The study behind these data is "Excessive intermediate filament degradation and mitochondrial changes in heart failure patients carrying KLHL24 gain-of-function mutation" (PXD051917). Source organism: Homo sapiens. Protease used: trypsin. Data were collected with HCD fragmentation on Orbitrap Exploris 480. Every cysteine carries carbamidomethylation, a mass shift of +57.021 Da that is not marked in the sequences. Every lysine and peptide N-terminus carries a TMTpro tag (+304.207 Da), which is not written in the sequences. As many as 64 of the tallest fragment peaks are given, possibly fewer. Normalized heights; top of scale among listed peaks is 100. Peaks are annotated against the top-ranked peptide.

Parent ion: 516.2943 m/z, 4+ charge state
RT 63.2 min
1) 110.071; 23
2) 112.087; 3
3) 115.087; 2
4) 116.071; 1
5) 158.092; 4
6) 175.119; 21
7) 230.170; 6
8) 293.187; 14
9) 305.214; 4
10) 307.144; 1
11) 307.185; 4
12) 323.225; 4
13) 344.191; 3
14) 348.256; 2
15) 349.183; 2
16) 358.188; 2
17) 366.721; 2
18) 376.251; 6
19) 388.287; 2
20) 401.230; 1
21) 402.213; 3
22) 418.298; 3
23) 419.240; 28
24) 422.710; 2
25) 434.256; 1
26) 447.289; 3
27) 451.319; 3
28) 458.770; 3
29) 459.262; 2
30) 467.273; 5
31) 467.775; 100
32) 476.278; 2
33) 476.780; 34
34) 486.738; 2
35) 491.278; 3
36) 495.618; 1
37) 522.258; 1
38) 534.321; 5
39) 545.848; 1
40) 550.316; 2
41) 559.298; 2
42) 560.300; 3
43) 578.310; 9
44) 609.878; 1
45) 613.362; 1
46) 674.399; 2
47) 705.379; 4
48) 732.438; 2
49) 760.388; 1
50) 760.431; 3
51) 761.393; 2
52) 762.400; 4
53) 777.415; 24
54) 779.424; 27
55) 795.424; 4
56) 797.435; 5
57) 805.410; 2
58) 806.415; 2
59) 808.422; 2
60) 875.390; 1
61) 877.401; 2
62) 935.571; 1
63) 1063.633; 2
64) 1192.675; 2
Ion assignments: y1 (451.319), y7++ (545.848), y8++ (609.878), y9++ (674.399), y10+++ (495.618), b2 (491.278), b3 (578.310), b4++ (358.188), b5++ (422.710), b6++ (486.738), b7++ (522.258), b3-H2O (560.300), b4-H2O++ (349.183), a3 (550.316), imm H (110.071), imm R-NH3 (112.087), tag ion (305.214)
Leading candidate: DASHEQAVEAIRK
Confidence: 0.98
Alternatives: nothing close
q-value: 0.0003; Protein: Multiple PDZ domain protein (MPDZ, O75970); Protein positions: 1218-1230; Taxon: Homo sapiens; Observed mass: 2061.148 Da; Residues whose order the peaks leave open: D1-A2, V8-R12